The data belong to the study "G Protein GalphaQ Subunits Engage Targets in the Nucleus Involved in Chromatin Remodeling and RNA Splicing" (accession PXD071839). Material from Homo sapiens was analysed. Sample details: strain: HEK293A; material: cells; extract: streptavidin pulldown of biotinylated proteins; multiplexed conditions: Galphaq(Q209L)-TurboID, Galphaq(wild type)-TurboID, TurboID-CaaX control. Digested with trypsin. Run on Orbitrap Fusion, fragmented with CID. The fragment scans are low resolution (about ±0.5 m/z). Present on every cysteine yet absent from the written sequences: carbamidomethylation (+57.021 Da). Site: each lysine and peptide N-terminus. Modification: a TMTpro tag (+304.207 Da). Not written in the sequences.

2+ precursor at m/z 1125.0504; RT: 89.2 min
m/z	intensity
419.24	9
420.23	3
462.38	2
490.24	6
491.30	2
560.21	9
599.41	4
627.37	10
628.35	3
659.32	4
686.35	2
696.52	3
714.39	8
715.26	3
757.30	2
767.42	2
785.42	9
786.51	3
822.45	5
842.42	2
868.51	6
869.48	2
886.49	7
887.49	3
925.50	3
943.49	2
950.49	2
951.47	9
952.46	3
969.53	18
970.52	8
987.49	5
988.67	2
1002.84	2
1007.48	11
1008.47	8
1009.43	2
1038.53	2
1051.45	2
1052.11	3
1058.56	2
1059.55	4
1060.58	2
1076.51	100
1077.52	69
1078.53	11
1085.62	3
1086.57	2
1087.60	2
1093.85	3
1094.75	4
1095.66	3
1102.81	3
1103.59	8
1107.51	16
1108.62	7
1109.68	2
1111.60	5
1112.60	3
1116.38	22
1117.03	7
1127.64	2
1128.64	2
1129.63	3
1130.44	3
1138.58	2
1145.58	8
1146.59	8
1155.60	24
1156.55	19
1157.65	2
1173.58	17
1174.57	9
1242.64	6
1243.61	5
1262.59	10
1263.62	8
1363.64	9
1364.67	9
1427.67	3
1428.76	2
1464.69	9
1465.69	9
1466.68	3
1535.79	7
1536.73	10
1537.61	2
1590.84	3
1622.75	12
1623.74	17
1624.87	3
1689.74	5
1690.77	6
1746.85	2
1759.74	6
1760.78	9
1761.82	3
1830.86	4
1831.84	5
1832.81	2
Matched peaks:
  419.24 b1
  420.23 b1 isotope
  490.24 b2
  491.30 b2 isotope
  560.21 y6
  599.41 a3
  627.37 b3
  628.35 b3 isotope
  659.32 y7
  696.52 b4-H2O
  714.39 b4
  715.26 b4 isotope
  767.42 b5-H2O
  785.42 b5
  786.51 b5 isotope
  822.45 y8
  868.51 b6-H2O
  886.49 b6
  887.49 b6 isotope
  969.53 b7-H2O
  987.49 b7
  988.67 b7 isotope
  1007.48 y10
  1008.47 y10 isotope
  1059.55 y11-NH3
  1060.58 y11-NH3 isotope
  1076.51 y11
  1077.52 y11 isotope
  1116.38 parent-H2O++
  1145.58 a8
  1155.60 b8-H2O
  1173.58 b8
  1174.57 b8 isotope
  1242.64 b9
  1243.61 b9 isotope
  1262.59 y12
  1263.62 y12 isotope
  1363.64 y13
  1364.67 y13 isotope
  1427.67 b11
  1428.76 b11 isotope
  1464.69 y14
  1465.69 y14 isotope
  1535.79 y15
  1590.84 b12
  1622.75 y16
  1689.74 b13
  1690.77 b13 isotope
  1746.85 b14
  1759.74 y17
  1830.86 y18
  1831.84 y18 isotope
Rank 1: NAHSATTWS[Dehydrated]GQYVGGAEAR
P(correct): 85%
Other candidates: none of these (15%)
Formula: C91[13C]7H146N28[15N]2O31
Calculated monoisotopic mass: 2248.0946 Da
Precursor error: -3.7 ppm
Bond coverage: 13 of 18
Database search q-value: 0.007
Source protein: Streptavidin (P22629)
Species: Streptomyces avidinii
Observed mass: 2248.086 Da
Residues whose order the peaks leave open: G10-Q11, G15-R19